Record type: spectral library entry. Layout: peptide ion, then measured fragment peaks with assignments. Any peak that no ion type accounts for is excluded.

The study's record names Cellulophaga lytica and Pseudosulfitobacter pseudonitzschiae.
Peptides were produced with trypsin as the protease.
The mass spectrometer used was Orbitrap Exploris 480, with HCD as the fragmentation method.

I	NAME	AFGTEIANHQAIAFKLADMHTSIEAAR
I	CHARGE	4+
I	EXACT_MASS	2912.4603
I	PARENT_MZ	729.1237
110.071 ... 98 Imm-H
120.081 ... 663 Imm-F
191.118 ... 999 a2
219.113 ... 351 b2
276.135 ... 93 b3
315.166 ... 455 y6-NH3 2+
442.733 ... 117 y8 2+
499.248 ... 110 y9-H2O 2+
508.253 ... 212 y9 2+
646.353 ... 286 y6
657.827 ... 136 y12 2+
711.364 ... 93 y26 4+
711.614 ... 159 y26 4+ iso1
711.859 ... 101 y26 4+ iso2
721.879 ... 131 y13 2+
724.868 ... 113 parent-NH3 4+
747.399 ... 381 y7
765.728 ... 248 y21 3+
795.409 ... 94 y14 2+
803.425 ... 224 y22 3+
830.929 ... 167 y15 2+
846.443 ... 172 y23 3+
880.123 ... 177 y24 3+
884.455 ... 176 y8
887.469 ... 140 y16 2+
899.127 ... 888 y25 3+
922.989 ... 145 y17 2+
987.018 ... 114 y18 2+
1015.495 ... 108 y9
1130.517 ... 180 y10
1201.561 ... 169 y11
1314.656 ... 93 y12
Estimated confidence: 99%

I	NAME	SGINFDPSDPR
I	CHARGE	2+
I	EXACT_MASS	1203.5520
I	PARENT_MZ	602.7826
120.081 ... 55 Imm-F
143.118 ... 16 internal GI-CO
145.061 ... 18 b2
171.113 ... 15 internal GI
175.119 ... 53 y1
228.134 ... 60 internal IN
230.149 ... 17 a3
240.133 ... 15 b3-H2O
254.161 ... 14 y2-H2O
255.144 ... 20 y2-NH3
258.145 ... 80 b3
272.172 ... 999 y2
285.157 ... 14 internal GIN
286.143 ... 13 y5 2+
300.118 ... 31 internal DPS
344.194 ... 15 a4
355.160 ... 40 b4-NH3
372.189 ... 69 b4
377.146 ... 49 internal NFD
415.143 ... 12 internal DPSD
474.233 ... 51 y4
490.228 ... 18 internal INFD
491.257 ... 18 a5
502.232 ... 30 b5-NH3
519.255 ... 39 b5
571.283 ... 490 y5
616.276 ... 11 b6-H2O
634.289 ... 31 b6
686.310 ... 165 y6
833.378 ... 123 y7
930.389 ... 19 y8-NH3
947.421 ... 170 y8
Estimated confidence: 99%